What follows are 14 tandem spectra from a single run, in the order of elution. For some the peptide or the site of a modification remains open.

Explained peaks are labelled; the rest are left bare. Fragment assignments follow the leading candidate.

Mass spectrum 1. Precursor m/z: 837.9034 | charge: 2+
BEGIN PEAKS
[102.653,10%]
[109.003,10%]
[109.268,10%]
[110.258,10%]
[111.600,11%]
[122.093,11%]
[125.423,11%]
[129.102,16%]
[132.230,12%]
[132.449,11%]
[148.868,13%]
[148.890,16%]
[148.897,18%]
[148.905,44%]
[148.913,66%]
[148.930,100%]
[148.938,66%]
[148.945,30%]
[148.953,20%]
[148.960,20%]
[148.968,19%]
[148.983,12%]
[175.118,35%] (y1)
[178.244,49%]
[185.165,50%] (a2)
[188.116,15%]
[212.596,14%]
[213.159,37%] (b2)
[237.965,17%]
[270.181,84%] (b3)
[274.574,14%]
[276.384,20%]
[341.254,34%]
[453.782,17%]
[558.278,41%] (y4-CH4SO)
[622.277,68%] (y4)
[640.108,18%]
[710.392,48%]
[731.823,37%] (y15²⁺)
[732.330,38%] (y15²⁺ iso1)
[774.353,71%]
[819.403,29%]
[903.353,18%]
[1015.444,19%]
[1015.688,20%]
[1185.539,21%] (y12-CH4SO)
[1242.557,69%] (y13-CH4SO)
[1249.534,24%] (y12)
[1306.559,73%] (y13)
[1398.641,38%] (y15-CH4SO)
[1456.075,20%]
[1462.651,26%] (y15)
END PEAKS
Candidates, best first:
1. VIGVGGGGGNAVN(+0.98)HM(+15.99)YR [medium]
2. VIGVGGGGGN(+0.98)AVNHM(+15.99)YR [very low]

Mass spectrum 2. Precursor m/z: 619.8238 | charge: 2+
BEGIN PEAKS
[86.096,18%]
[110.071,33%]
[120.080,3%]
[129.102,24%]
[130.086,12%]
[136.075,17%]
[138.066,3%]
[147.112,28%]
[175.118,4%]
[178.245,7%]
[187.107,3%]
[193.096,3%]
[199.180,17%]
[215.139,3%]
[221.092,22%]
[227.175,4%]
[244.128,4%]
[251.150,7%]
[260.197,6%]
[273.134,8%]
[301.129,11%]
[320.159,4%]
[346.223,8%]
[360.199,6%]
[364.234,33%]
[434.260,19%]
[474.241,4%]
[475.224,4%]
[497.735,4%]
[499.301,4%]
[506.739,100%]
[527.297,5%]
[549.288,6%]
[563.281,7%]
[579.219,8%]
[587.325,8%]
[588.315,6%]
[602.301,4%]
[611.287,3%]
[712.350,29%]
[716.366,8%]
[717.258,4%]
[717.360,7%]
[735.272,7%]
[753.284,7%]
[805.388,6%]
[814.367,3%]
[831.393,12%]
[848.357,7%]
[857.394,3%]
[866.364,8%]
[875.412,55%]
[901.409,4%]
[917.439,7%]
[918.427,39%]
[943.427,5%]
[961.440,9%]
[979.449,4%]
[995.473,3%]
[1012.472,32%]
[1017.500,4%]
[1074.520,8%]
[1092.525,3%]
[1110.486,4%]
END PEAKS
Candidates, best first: no confident match

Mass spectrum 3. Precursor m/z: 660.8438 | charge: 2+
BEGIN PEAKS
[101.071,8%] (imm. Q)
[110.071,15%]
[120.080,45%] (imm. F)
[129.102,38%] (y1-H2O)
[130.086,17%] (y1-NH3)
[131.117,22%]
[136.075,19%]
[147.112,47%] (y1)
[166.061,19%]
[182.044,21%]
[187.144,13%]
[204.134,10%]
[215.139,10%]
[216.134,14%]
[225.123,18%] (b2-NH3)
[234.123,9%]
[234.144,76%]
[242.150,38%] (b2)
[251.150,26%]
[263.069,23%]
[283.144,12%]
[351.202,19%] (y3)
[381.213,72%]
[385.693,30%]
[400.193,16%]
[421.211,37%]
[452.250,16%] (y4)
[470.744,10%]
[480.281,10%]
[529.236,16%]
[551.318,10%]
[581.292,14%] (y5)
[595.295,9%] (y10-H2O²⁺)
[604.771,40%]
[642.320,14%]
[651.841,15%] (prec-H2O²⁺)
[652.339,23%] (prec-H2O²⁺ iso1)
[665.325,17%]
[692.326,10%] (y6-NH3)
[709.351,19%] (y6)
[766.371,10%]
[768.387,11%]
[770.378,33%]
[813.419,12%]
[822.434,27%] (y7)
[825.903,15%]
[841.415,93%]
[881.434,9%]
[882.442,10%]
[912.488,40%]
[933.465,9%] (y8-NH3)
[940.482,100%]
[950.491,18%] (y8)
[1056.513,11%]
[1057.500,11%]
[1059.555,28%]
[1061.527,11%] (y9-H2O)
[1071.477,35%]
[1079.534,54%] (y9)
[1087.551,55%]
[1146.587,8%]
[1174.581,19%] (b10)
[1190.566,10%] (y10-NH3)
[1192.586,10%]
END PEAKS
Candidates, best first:
1. LQQ(+0.98)QLQETGFK [high]
Molecular formula: C58H93N15O20
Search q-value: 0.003
Probably co-isolated: RQDELQAVFSK (2+, m/z 660.85): y2 234.144, y3 381.213, b3 400.193, y4 480.281, b4 529.236, y5 551.318, b5 642.320, b6 770.378, b7 841.415, b8 940.482, b9 1087.551

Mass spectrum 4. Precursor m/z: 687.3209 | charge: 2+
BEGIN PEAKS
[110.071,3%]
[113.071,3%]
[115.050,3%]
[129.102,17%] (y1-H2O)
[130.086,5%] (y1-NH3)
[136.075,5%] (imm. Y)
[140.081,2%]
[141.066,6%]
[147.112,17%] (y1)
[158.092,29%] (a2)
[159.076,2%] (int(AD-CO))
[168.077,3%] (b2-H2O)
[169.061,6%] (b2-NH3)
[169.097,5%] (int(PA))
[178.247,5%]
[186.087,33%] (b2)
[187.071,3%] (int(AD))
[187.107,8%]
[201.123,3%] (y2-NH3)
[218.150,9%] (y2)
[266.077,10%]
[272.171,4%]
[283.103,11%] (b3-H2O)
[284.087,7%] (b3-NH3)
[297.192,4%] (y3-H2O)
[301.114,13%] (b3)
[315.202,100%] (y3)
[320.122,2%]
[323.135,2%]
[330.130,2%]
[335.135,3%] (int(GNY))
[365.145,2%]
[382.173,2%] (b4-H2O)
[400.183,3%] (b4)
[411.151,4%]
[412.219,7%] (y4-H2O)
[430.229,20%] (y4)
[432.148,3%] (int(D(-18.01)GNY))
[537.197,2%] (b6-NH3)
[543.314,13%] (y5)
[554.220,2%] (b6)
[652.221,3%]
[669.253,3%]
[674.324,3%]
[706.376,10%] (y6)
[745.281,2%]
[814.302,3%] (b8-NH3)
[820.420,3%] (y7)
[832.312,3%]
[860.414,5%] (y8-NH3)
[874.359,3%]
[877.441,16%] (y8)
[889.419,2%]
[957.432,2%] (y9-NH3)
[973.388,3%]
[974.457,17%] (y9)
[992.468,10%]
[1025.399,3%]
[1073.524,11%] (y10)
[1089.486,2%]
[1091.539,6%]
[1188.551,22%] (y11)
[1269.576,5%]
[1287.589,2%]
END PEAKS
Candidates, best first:
1. NADVD(-18.01)GNYLDPAK [fairly high]
Molecular formula: C59H88N16O22
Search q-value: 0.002

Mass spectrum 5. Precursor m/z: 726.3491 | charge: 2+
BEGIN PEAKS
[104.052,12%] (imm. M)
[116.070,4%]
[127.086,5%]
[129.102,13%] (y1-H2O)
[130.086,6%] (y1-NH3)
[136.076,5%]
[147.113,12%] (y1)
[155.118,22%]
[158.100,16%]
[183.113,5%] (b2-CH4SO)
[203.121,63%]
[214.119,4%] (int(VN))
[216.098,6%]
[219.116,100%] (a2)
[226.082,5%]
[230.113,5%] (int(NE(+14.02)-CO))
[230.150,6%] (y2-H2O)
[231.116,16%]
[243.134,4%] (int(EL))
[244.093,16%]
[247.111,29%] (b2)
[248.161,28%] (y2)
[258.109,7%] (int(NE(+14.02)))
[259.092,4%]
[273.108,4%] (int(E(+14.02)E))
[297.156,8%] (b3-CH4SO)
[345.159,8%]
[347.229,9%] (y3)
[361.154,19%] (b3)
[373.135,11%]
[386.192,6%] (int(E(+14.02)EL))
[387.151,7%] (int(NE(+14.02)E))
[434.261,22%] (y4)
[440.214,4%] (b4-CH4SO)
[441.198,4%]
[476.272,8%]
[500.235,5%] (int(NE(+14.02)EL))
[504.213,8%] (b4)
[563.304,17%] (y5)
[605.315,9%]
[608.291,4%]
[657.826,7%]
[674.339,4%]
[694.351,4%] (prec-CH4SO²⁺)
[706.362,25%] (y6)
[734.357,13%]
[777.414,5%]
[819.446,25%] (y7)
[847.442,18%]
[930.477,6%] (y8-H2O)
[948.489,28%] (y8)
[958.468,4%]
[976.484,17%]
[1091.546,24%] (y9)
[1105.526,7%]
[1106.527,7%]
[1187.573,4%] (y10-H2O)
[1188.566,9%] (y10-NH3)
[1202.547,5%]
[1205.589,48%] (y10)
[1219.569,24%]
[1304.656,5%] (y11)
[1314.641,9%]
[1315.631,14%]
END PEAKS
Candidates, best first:
1. M(+15.99)VNE(+14.02)ELE(+14.02)ESVTK [fairly high]
Molecular formula: C60H102N14O25S
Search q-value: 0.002

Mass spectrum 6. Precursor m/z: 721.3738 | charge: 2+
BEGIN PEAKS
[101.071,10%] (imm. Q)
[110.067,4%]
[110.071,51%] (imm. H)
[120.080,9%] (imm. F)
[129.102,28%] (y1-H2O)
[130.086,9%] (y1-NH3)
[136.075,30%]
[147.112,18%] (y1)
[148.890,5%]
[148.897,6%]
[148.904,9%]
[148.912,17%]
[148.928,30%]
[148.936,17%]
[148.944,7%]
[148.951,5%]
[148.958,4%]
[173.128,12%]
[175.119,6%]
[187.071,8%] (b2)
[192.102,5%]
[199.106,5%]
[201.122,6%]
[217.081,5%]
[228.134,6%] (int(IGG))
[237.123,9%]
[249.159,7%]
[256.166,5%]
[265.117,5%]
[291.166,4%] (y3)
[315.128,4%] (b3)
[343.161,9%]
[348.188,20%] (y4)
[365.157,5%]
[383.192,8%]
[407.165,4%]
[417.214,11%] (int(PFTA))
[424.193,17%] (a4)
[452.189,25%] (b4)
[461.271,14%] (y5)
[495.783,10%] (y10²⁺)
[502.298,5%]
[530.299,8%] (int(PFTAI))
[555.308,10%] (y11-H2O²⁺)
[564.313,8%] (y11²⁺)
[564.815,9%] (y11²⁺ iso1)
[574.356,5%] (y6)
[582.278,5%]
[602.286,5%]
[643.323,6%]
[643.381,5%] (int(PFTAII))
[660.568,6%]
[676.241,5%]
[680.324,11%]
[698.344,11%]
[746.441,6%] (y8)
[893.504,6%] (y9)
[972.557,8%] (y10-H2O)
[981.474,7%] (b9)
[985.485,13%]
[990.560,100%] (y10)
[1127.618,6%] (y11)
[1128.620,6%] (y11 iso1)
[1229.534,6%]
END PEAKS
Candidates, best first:
1. N(+0.98)AQHPFTAIIGGSK [fairly high]
Molecular formula: C64H100N18O20
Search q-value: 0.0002

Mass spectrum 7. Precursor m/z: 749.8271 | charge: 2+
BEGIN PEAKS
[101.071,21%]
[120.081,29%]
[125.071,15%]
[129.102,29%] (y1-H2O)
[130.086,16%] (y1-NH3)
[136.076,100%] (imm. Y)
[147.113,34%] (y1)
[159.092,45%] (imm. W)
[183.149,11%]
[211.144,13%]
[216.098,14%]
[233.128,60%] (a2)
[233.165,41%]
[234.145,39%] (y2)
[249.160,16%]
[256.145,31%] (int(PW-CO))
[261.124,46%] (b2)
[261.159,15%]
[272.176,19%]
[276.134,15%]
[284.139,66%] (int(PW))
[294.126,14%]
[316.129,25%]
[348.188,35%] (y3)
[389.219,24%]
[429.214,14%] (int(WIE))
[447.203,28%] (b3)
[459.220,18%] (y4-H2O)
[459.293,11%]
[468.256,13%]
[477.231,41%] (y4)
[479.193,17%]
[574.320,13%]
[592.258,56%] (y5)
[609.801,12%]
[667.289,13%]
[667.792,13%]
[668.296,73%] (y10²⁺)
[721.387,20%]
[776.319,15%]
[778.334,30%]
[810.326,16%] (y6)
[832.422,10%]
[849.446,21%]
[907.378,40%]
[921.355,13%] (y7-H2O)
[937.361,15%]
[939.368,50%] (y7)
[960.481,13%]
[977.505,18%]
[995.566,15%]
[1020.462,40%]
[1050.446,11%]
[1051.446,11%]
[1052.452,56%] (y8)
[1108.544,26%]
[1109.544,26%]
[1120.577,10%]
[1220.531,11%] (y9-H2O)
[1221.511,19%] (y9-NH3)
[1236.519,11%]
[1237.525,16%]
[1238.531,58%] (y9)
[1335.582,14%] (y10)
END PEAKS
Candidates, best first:
1. YPWIEW(+31.99)DENSK [medium]
2. YPW(+31.99)IEWDENSK [very low]

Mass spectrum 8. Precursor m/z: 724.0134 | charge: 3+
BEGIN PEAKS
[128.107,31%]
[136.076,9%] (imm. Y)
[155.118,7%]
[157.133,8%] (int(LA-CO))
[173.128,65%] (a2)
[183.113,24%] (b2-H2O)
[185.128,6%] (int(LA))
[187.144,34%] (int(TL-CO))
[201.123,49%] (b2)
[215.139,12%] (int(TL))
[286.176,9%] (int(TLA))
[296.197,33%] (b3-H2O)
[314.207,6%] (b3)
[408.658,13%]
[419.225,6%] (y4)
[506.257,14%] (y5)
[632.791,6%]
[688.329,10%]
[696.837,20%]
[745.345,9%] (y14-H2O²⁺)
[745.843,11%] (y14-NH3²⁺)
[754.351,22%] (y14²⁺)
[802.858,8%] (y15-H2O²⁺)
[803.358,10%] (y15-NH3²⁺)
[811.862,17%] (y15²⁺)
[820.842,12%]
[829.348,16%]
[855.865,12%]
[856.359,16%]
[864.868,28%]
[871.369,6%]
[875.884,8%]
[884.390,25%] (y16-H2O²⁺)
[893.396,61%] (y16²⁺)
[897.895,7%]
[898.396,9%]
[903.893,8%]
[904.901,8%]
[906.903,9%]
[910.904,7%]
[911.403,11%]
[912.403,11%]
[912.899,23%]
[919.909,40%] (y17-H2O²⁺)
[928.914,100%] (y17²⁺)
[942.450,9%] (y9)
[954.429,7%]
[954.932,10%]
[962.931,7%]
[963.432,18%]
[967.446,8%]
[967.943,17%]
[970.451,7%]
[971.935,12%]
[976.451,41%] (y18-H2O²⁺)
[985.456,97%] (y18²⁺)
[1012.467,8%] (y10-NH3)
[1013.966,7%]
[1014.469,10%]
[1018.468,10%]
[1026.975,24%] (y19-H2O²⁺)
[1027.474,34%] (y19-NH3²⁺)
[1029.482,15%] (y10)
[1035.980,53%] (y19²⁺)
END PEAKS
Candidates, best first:
1. VTLAYDDVLLSSSYVSGTNK and a potassium ion in place of a proton (+37.956 Da), position not fixed by the fragments [fairly high]

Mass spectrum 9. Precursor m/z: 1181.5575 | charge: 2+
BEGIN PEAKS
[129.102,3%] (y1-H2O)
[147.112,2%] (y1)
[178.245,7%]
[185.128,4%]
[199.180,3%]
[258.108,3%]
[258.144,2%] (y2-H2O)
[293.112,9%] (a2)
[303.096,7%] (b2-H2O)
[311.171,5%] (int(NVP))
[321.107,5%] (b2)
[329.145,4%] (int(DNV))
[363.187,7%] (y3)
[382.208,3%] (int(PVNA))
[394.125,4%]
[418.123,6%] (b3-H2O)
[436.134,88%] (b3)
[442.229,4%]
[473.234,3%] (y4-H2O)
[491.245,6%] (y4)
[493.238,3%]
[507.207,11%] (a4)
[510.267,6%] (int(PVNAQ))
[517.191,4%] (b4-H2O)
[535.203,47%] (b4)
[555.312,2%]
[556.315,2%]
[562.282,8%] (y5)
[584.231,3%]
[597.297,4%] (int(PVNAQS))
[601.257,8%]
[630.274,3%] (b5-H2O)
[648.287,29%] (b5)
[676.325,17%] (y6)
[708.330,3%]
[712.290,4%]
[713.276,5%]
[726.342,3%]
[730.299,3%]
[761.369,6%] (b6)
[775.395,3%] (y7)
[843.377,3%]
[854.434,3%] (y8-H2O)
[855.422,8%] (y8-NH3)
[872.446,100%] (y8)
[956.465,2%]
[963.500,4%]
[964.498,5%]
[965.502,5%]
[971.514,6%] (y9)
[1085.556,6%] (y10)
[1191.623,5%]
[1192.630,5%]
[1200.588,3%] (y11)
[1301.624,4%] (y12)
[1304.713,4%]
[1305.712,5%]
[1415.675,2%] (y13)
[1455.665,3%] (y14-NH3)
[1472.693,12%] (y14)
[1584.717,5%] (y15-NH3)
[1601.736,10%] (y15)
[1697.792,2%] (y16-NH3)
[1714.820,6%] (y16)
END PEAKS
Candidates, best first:
1. (+42.01)-DYDVLIEGNTDNVPVNAQSEK [fairly high]
Molecular formula: C100H156N26O40
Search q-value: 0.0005

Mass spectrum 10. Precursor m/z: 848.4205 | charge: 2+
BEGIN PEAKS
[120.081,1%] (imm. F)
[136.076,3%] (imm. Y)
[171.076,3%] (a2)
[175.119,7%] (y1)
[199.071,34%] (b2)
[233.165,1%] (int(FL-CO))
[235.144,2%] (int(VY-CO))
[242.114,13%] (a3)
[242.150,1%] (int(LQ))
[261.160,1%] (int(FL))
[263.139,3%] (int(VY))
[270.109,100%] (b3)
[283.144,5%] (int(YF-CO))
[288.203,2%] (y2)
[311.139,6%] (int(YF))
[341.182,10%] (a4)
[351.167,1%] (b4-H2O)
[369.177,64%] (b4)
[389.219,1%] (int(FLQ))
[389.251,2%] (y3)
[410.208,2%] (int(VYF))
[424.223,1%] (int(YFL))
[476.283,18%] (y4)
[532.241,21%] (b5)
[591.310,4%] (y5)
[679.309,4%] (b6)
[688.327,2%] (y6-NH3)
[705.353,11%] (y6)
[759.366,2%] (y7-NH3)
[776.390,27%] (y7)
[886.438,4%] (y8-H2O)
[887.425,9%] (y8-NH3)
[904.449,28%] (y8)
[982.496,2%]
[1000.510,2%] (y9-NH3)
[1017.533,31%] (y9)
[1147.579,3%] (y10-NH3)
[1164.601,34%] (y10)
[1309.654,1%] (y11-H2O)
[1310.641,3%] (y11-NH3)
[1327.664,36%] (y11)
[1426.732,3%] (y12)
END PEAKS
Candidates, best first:
1. (+26.02)-DGAVYFLQANDSTLR [fairly high]
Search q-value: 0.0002

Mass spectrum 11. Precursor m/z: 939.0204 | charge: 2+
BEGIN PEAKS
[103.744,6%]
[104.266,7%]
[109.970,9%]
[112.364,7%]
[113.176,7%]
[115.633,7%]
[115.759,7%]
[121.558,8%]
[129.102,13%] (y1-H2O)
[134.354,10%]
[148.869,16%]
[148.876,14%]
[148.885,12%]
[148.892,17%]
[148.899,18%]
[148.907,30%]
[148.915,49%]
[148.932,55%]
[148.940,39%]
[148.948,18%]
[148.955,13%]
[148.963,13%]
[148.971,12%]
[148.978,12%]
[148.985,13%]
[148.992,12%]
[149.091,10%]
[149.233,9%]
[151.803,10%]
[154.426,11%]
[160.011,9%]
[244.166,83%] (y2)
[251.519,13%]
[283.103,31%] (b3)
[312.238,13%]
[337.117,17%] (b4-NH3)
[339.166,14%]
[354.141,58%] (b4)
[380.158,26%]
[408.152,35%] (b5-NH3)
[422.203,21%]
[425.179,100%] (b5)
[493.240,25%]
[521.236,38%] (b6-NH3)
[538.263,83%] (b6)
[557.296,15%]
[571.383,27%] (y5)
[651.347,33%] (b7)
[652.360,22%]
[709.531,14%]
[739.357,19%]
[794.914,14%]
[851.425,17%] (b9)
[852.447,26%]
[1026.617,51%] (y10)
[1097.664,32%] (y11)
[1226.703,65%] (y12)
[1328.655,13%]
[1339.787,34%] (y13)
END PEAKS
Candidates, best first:
1. N(-17.03)GQAALIEAGEVAVTIIPK [low]
2. NGQ(-17.03)AALIEAGEVAVTIIPK [very low]

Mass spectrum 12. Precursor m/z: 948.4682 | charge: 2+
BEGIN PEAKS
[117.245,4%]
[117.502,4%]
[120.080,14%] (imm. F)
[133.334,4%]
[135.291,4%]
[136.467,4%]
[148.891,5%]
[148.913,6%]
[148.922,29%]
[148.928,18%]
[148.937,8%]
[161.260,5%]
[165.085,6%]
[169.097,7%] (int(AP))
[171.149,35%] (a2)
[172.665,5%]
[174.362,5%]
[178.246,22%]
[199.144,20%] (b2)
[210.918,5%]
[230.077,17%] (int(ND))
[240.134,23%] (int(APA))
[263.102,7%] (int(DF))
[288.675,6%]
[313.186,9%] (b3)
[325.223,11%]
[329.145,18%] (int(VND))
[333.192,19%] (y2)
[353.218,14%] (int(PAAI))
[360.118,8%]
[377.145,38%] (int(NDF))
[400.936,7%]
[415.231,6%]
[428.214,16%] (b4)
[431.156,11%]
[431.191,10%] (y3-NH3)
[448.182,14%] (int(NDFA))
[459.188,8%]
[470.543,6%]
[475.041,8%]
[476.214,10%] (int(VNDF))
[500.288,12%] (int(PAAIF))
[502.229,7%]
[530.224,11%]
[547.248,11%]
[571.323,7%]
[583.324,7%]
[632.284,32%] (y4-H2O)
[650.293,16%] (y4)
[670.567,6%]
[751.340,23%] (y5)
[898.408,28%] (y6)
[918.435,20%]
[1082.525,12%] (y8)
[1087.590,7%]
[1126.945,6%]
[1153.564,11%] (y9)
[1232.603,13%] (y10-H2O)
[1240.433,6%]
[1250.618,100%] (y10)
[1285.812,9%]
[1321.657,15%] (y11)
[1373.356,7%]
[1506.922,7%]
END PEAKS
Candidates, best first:
1. VVNDFAPAAIFTW(+15.99)DWK [medium]

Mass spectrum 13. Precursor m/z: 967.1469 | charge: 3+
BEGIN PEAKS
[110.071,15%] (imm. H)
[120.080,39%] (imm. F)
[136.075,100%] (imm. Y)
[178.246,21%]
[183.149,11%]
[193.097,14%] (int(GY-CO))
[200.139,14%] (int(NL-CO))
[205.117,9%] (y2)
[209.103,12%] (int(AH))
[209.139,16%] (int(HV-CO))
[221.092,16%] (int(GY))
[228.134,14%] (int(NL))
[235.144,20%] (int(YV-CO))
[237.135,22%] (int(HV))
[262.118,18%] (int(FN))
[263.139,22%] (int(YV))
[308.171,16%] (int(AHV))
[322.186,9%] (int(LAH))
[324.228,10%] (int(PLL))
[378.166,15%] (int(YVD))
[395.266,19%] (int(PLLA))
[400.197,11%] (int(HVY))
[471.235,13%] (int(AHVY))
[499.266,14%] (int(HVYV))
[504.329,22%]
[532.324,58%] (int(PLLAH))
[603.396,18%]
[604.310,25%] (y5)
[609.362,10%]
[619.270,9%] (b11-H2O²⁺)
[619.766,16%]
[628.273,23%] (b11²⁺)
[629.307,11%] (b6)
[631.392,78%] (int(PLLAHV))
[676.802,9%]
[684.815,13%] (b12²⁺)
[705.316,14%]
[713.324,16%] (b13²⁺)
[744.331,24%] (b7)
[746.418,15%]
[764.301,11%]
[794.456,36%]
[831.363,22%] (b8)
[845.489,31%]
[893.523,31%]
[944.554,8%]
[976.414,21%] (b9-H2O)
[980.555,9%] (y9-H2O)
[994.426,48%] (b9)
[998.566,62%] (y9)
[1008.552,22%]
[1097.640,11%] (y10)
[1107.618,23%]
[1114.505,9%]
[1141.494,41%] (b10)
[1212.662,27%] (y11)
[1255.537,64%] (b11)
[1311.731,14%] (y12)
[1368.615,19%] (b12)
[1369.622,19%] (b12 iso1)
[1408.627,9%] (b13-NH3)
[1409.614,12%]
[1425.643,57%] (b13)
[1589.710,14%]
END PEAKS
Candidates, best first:
1. SGTVFHDSYFNLGYVDVPLLAHVYVS [high]
Molecular formula: C137H195N31O39
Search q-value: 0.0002

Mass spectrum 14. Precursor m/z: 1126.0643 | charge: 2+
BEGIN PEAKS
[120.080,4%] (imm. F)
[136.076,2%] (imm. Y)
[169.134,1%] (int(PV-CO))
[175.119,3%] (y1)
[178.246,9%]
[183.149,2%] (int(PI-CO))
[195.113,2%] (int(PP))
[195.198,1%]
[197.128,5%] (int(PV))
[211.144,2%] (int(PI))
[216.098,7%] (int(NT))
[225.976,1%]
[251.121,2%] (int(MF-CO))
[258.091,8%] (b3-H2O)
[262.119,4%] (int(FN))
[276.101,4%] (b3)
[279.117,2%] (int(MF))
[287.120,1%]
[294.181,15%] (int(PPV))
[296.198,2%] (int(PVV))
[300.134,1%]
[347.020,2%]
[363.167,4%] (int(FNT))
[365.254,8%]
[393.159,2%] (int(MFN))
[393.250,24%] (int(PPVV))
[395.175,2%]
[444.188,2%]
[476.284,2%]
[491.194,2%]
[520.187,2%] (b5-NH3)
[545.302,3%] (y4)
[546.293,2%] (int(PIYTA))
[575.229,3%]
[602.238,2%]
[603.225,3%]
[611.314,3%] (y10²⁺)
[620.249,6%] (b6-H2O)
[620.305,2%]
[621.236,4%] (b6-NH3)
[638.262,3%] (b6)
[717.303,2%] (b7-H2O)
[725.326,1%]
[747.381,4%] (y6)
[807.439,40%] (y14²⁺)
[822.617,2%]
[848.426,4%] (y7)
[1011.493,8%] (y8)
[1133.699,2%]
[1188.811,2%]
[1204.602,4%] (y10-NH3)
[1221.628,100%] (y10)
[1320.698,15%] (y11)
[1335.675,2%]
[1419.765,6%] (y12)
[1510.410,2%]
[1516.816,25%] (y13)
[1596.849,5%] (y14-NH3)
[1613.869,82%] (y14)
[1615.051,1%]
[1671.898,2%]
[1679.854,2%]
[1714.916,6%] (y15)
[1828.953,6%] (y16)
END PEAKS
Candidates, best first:
1. GSMFNTPPVVPIYTAME(+14.02)NLR [fairly high]
Molecular formula: C101H159N25O29S2
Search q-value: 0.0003

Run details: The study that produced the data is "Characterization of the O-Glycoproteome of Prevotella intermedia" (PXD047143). The sample was sourced from Prevotella intermedia ATCC 25611 = DSM 20706. Conditions of this sample: strain: ATCC 25611. The digesting enzyme was trypsin. Instrument used: Orbitrap Fusion Lumos.